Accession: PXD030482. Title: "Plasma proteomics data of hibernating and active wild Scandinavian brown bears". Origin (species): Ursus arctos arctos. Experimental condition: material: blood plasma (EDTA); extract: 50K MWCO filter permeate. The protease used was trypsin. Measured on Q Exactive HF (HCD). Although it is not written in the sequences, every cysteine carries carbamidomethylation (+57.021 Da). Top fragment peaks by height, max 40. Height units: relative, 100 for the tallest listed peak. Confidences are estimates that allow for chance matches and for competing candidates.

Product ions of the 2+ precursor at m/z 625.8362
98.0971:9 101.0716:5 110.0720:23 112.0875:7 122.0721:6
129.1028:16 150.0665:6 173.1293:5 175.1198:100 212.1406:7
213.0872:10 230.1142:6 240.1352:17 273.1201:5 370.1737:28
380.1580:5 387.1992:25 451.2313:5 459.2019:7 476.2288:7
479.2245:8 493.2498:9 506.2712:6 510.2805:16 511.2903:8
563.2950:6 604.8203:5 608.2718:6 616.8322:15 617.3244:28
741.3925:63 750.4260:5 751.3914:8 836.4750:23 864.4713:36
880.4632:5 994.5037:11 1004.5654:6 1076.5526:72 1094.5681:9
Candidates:
1. [+26.0157]-VNNRPSGIPDR	85%
Modifications: an acetaldehyde adduct on the N-terminus
Monoisotopic mass: 1249.6527 Da
Precursor error: +4.1 ppm
Matched intensity: 79%
Residues whose order the peaks leave open: N3-R4, P5-G7, P9-D10
Assigned peaks: 175.1198 -> y1 | 387.1992 -> y3 | 741.3925 -> y7 | 506.2712 -> y9^2 | 563.2950 -> y10^2 | 240.1352 -> b2 | 510.2805 -> b4 | 751.3914 -> b7 | 864.4713 -> b8 | 1076.5526 -> b10 | 273.1201 -> y2-17 | 370.1737 -> y3-17 | 880.4632 -> y8-17 | 994.5037 -> y9-17 | 493.2498 -> b4-17 | 98.0971 -> a1 | 212.1406 -> a2 | 836.4750 -> a8 | 616.8322 -> precursor-18^2 | 617.3244 -> precursor-17^2 | 213.0872 -> internal PD | 112.0875 -> imm(R-17)